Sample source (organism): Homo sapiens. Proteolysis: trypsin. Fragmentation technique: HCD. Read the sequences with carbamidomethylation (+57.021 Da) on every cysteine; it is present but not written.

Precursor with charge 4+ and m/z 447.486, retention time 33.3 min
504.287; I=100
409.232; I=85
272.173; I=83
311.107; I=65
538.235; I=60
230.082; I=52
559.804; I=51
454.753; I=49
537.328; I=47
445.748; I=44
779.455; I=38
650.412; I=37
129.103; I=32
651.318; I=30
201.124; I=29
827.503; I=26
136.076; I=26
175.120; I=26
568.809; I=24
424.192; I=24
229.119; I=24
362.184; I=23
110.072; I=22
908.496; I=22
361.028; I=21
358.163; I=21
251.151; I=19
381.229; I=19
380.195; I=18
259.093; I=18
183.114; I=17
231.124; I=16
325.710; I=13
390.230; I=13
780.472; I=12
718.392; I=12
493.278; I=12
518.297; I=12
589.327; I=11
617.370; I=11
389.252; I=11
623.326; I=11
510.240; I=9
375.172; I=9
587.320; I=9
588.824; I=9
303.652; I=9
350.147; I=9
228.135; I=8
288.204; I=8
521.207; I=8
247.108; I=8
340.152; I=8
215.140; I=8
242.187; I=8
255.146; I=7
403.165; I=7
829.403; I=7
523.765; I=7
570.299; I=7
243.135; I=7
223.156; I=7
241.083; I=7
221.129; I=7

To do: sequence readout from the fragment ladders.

At charge 4+, a precursor m/z of 447.486 gives a neutral mass of 1785.915 Da.

Here is the y series, read from the C-terminus and starting from water plus a proton (19.018):
y1 175.120: +156.102 = R
y2 272.173: +97.053 = P
y3 409.232: +137.059 = H
y4 537.328: +128.096 = K
y5 650.412: +113.084 = L/I
y6 779.455: +129.043 = E
y7 908.496: +129.041 = E
Step from the final y ion to the whole peptide (MH+): 878.43 = a gap, not read here

b series read N-terminus first; origin at a proton (1.007):
b2 311.107: +310.100 = a gap, perhaps M(+15.99) + Y
b3 424.192: +113.085 = L/I
b4 538.235: +114.043 = N
b5 651.318: +113.083 = L/I

From b 651.318, y 908.496 and the neutral mass: 228.12 = a gap, perhaps D + L/I, or E + V

So far the sequence reads [310.100 Da]LNL[228.12 Da]EELKHPR, with masses in place of the unread parts. Leu and Ile weigh the same, so both are written L.

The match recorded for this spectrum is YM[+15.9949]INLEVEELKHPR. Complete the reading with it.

310.100 = YM[+15.9949] (calculated 310.099)
228.12 = EV (calculated 228.111)
Peptide mass: 1785.908 Da (calculated).

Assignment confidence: 0.99
Assignments: 175.120 [y1], 272.173 [y2], 409.232 [y3], 537.328 [y4], 650.412 [y5], 325.710 [y5^2+], 779.455 [y6], 390.230 [y6^2+], 908.496 [y7], 454.753 [y7^2+], 504.287 [y8^2+], 568.809 [y9^2+], 311.107 [b2], 424.192 [b3], 538.235 [b4], 651.318 [b5], 255.146 [y2-17], 381.229 [y6-18^2+], 445.748 [y7-18^2+], 559.804 [y9-18^2+], 247.108 [b2-64], 521.207 [b4-17], 587.320 [b5-64], 510.240 [a4], 623.326 [a5], 201.124 [internal EV-28], 215.140 [internal LE-28], 228.135 [internal IN], 229.119 [internal EV], 241.083 [internal EE-18], 242.187 [internal LK], 243.135 [internal LE], 259.093 [internal EE], 340.152 [internal EVE-18], 358.163 [internal EVE], 375.172 [internal M[+15.9949]IN], 110.072 [immonium H], 136.076 [immonium Y]